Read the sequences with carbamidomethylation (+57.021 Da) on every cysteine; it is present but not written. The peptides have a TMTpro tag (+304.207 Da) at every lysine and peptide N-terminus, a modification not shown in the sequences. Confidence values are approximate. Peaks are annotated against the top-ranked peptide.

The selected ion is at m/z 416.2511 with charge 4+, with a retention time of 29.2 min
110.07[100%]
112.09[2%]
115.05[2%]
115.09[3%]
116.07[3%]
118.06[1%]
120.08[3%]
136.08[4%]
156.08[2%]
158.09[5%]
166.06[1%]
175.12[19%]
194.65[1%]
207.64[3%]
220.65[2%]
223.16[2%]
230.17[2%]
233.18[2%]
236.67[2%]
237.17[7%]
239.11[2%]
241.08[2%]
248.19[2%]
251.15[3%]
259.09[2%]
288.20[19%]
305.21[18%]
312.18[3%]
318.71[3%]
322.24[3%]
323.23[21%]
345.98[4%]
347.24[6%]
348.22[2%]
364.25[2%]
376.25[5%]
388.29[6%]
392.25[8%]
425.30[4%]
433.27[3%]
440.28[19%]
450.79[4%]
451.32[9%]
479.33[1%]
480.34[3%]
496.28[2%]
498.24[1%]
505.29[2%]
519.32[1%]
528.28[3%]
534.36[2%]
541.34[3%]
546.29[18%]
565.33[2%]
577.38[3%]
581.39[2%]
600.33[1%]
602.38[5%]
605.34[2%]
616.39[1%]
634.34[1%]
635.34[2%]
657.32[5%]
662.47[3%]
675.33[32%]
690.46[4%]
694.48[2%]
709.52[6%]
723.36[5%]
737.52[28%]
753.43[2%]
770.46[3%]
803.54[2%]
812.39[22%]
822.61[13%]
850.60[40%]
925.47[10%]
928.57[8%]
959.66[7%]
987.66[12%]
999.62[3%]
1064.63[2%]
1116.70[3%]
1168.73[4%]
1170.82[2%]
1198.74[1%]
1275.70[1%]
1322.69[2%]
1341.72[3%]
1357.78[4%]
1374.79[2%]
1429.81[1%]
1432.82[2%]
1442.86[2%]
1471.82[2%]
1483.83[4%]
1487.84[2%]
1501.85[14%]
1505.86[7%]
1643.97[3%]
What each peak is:
110.07 imm(H)
112.09 imm(R-NH3)
158.09 y1-NH3
175.12 y1
241.08 int. EE-H2O
259.09 int. EE
288.20 y2
305.21 whole tag
528.28 y4-H2O
546.29 y4
657.32 y5-H2O
675.33 y5
709.52 a1
737.52 b1
812.39 y6
822.61 a2
850.60 b2
925.47 y7
959.66 a3
987.66 b3
1116.70 b4
1374.79 b6
Proposed peptide: KLHEEELR, probability 98%
Calculated monoisotopic mass: 1660.9757 Da
Mass error: -0.3 ppm
Bonds covered: 6 of 7
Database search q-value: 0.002
Measured neutral mass: 1660.975 Da
Order not shown by the fragments: none

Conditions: Organism of origin: Rattus norvegicus. The sample: material: hippocampus; time: aged (70 weeks old at start); tmt mix: ethanol gavage and water gavage rats; fraction: 1. For digestion, trypsin was used. For these measurements the instrument was Q Exactive HF.